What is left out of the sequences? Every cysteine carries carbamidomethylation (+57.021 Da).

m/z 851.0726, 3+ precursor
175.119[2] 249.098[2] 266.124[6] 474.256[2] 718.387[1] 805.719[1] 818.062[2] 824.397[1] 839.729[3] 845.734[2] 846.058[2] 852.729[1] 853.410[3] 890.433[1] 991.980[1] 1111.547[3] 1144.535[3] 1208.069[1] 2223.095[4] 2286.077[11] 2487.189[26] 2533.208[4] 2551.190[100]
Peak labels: none made
Candidate: unknown

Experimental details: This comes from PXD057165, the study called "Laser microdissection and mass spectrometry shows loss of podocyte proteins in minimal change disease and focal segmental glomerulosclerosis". The analysed material came from Homo sapiens. FFPE kidney sections on PEN slides, deparaffinized; glomeruli laser-microdissected; proteins extracted by heating at 98°C in Tris/zwittergent, reduced with TCEP, alkylated with iodoacetamide, digested with trypsin/LysC; label-free LC-MS/MS on Q Exactive. The sample: material: kidney glomeruli (laser-microdissected, FFPE biopsy); clinical group: primary focal segmental glomerulosclerosis. Proteolysis was carried out with trypsin. Instrument of acquisition: Q Exactive.